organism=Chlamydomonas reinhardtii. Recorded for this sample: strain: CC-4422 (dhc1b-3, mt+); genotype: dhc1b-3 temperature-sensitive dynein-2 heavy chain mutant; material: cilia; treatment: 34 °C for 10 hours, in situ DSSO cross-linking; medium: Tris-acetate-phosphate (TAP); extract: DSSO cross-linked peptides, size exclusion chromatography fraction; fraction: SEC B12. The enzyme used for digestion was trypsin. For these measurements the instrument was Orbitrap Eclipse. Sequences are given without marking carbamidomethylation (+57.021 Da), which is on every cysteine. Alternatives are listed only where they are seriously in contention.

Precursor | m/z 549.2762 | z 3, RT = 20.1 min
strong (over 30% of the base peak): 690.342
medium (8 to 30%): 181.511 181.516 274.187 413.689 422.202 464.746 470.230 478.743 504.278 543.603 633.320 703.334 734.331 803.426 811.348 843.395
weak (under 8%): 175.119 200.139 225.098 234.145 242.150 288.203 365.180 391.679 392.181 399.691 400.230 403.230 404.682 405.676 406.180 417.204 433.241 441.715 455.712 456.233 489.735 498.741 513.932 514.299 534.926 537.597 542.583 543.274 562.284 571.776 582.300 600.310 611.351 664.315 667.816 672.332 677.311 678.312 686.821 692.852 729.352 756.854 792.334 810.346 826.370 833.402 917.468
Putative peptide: RKDAEENLGETEVR, 0.99
Molecular formula: C66H112N22O27
Precursor mass error: +0.0 ppm
Cleavages seen: 10 of 13
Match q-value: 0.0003
Organism: Chlamydomonas reinhardtii
Observed mass: 1644.807 Da
Order not shown by the fragments: R1-D3, A4-E5
Annotation: y1 = 175.119 | y2 = 274.187 | b6^2 = 365.180 | b3 = 400.230 | y3 = 403.230 | b7-NH3^2 = 413.689 | b7^2 = 422.202 | b8-NH3^2 = 470.230 | b8^2 = 478.743 | b9-NH3^2 = 498.741 | y4 = 504.278 | p-H2O^3 = 543.274 | p-NH3^3 = 543.603 | b10^2 = 571.776 | b5-H2O = 582.300 | b5 = 600.310 | y5 = 633.320 | y6-H2O = 672.332 | b12-NH3^2 = 678.312 | b12^2 = 686.821 | y6 = 690.342 | b6 = 729.352 | y7 = 803.426 | b7-NH3 = 826.370 | b7 = 843.395 | y8 = 917.468